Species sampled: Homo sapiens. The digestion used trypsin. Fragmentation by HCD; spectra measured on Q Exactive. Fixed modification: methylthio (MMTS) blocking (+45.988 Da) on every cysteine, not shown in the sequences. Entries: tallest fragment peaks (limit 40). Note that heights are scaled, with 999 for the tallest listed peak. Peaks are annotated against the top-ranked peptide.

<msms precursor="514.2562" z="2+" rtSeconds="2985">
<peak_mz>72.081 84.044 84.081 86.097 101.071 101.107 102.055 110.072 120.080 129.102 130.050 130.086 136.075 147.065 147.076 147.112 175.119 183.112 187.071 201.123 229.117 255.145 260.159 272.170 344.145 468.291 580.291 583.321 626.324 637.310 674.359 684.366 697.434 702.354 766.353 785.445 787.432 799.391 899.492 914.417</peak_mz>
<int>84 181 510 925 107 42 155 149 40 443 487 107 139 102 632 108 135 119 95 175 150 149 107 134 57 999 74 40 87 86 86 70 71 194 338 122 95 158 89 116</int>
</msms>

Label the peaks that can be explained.
imm. V at 72.081; imm. L/I at 86.097; y1 at 175.119; a2 at 201.123; b2 at 229.117; y2-17 at 255.145; y2 at 272.170; b3 at 344.145; y4 at 468.291; y5 at 583.321; y6 at 684.366; y7 at 799.391; y8 at 914.417

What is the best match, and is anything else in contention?
LDDTDPVPR
ID confidence: very high, 99%